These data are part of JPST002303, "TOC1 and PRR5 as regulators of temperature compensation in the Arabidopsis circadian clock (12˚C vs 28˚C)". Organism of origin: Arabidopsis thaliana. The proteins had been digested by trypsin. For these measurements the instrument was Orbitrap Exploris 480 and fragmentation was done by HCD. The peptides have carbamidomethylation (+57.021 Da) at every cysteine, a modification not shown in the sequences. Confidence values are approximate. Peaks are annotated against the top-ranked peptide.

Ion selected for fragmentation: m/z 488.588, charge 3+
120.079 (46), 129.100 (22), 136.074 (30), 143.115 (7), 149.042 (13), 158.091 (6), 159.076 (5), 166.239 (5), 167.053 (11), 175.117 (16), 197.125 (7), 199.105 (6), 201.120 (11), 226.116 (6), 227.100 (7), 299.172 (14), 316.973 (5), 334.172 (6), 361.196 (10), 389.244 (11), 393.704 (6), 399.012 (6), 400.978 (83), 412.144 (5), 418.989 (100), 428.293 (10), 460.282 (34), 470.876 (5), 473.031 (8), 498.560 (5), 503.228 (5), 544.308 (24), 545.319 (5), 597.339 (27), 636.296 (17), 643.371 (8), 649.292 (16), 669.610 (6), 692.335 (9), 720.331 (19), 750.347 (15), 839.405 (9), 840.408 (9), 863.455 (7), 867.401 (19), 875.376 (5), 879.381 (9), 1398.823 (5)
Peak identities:
imm(F): 120.079
y(4): 460.282
imm(Y): 136.074
y(5): 597.339
b(7): 867.401
b(6): 720.331
b(5): 649.292
y(1): 175.117
y(5)^2: 299.172
y(3): 389.244
a(6): 692.335
a(7) iso1: 840.408
a(7): 839.405
y(1)-NH3: 158.091
Peptide: RNYTNAFHALTR
Est. probability: 99%
Theoretical neutral mass: 1462.7429 Da
Matched intensity: 37%
Bond coverage: 6 of 11
Observed mass: 1462.742 Da